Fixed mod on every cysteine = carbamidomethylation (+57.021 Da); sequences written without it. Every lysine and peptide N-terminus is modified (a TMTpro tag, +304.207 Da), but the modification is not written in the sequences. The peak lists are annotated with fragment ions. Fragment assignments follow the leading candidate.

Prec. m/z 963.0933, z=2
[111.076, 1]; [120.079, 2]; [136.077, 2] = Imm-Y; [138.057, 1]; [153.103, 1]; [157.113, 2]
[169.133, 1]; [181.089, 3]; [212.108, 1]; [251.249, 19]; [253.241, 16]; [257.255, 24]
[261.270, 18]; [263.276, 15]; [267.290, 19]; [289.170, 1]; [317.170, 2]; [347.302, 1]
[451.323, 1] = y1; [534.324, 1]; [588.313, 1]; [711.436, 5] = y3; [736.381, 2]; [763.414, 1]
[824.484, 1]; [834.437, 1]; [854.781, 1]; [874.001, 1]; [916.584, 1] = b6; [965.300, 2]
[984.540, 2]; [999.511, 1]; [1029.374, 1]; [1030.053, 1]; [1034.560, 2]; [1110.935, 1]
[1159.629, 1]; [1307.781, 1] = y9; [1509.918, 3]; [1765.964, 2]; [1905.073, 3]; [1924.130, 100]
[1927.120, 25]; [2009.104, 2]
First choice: SLLQAVANLPYK, 90%
Modifications: only the fixed ones
Molecular formula: C77[13C]14H151N17[15N]4O23
Error: +4.0 ppm
Bond coverage: 4 of 11
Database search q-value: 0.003

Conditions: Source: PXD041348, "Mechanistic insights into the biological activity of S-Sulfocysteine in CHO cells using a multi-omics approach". The specimen is from Cricetulus griseus. Sample details: run type: fraction series; strain: CHO-K1 GS; material: cells; extract: tryptic peptides, high pH reversed-phase fraction; fraction: fraction 4. Protein digestion was performed with trypsin. Instrument | timsTOF Pro.